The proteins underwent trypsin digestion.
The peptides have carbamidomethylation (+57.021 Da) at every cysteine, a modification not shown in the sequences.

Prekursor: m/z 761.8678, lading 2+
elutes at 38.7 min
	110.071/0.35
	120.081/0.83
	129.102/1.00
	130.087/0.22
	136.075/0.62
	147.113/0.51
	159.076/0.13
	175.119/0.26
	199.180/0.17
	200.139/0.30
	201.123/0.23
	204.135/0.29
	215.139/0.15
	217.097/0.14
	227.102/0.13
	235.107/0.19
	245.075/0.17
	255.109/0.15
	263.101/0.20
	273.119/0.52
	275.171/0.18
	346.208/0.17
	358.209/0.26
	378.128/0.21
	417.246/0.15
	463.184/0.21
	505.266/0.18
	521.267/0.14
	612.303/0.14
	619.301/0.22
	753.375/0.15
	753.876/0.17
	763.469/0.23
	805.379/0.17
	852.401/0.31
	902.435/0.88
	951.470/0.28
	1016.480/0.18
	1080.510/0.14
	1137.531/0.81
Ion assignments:
147.11	y1
204.14	y2
275.17	y3
346.21	y4
417.25	y5
852.40	y8
951.47	y9
1080.51	y10
1137.53	y11
159.08	b2
273.12	b3
129.10	y1-H2O
130.09	y1-NH3
255.11	b3-H2O
120.08	imm. F
Suggested sequence: ASNIGEVCQFAAAGK [0.99]
Mods: only the fixed ones | Elemental formula: C64H103N19O22S | Theoretical neutral mass: 1521.7246 Da | Mass error: -2.3 ppm | Intensity explained: 49%
Another precursor seems to contribute: FDDENPWNGATEK/2 at m/z 761.83, with b2 263.10, b3 378.13, y6 619.30, y7 805.38, y8 902.44, y9 1016.48